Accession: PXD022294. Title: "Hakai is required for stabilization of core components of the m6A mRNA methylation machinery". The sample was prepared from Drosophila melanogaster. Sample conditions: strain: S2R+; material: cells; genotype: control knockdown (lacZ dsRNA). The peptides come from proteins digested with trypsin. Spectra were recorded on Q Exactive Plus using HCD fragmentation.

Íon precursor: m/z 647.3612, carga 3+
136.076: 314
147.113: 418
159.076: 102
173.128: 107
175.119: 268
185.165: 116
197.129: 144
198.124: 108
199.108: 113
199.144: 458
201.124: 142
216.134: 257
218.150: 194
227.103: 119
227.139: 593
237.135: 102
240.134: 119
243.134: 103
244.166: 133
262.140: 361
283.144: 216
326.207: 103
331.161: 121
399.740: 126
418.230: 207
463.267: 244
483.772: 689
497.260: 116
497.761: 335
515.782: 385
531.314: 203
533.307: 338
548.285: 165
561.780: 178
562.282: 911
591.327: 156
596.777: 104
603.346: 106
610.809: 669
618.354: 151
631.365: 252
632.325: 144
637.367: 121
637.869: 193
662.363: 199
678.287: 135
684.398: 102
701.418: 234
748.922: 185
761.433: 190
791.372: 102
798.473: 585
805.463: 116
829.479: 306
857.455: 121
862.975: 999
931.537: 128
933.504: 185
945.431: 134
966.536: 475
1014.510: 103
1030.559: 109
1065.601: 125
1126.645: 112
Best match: SKDIEQLAEKPELQIAK
Match confidence: very high, 99%
Modified residues: none | Error: -0.4 ppm | Share of listed intensity explained: 27% | Source protein: LD36051p (CG10057, Q9VBX4) | Location: 948-964 | Protein's organism: Drosophila melanogaster | Observed mass: 1939.062 Da
Peak annotations:
862.975: y15^2
798.473: y7
147.113: y1
216.134: b2
701.418: y6
218.150: y2
748.922: y13^2
618.354: y16^3
201.124: y2-NH3
399.740: y7^2
331.161: b3
805.463: y14^2
199.108: b2-NH3
1126.645: y10
198.124: b2-H2O
1014.510: b9
684.398: y12^2